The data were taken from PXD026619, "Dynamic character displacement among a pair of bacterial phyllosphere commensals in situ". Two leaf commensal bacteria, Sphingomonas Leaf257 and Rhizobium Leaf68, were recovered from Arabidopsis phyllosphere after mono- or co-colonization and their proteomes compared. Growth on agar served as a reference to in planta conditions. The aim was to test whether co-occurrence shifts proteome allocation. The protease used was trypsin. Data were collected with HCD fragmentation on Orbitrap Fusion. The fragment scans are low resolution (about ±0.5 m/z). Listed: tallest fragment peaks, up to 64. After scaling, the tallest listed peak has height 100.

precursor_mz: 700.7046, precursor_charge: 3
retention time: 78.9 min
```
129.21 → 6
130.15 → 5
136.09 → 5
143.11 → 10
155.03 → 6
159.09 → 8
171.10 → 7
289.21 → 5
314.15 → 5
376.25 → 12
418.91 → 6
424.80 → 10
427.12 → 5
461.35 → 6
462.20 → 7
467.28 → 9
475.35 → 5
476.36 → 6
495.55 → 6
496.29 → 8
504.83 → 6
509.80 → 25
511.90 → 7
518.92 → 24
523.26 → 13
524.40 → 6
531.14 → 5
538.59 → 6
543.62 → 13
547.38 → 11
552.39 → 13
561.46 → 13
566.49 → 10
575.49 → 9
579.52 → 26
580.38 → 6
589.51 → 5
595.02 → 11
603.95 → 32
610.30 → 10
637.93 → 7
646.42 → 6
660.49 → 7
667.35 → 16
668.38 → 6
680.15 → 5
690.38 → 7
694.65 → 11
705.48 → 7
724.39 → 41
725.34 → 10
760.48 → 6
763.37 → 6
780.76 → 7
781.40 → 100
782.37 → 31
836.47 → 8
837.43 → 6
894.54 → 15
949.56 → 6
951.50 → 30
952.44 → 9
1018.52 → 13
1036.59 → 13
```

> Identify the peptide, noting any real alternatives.
LGPPRPSPFSIGLGGGSFSGGR 99%

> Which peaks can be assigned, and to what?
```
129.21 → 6 ?
130.15 → 5 ?
136.09 → 5 ?
143.11 → 10 a2
155.03 → 6 ?
159.09 → 8 ?
171.10 → 7 b2
289.21 → 5 y3
314.15 → 5 ?
376.25 → 12 y4
418.91 → 6 ?
424.80 → 10 ?
427.12 → 5 ?
461.35 → 6 ?
462.20 → 7 ?
467.28 → 9 y11-18^2+
475.35 → 5 b9^2+
476.36 → 6 y11^2+
495.55 → 6 ?
496.29 → 8 ?
504.83 → 6 ?
509.80 → 25 ?
511.90 → 7 ?
518.92 → 24 b10^2+
523.26 → 13 y5
524.40 → 6 y5 iso1
531.14 → 5 ?
538.59 → 6 ?
543.62 → 13 ?
547.38 → 11 ?
552.39 → 13 ?
561.46 → 13 ?
566.49 → 10 b11-18^2+
575.49 → 9 b11^2+
579.52 → 26 y18^3+
580.38 → 6 ?
589.51 → 5 ?
595.02 → 11 b12-18^2+
603.95 → 32 b12^2+
610.30 → 10 y6
637.93 → 7 ?
646.42 → 6 ?
660.49 → 7 b13^2+
667.35 → 16 y7
668.38 → 6 y7 iso1
680.15 → 5 ?
690.38 → 7 ?
694.65 → 11 ?
705.48 → 7 b7
724.39 → 41 y8
725.34 → 10 y8 iso1
760.48 → 6 ?
763.37 → 6 y9-18
780.76 → 7 ?
781.40 → 100 y9
782.37 → 31 y9 iso1
836.47 → 8 ?
837.43 → 6 ?
894.54 → 15 y10
949.56 → 6 b9
951.50 → 30 y11
952.44 → 9 y11 iso1
1018.52 → 13 b10-18
1036.59 → 13 b10
```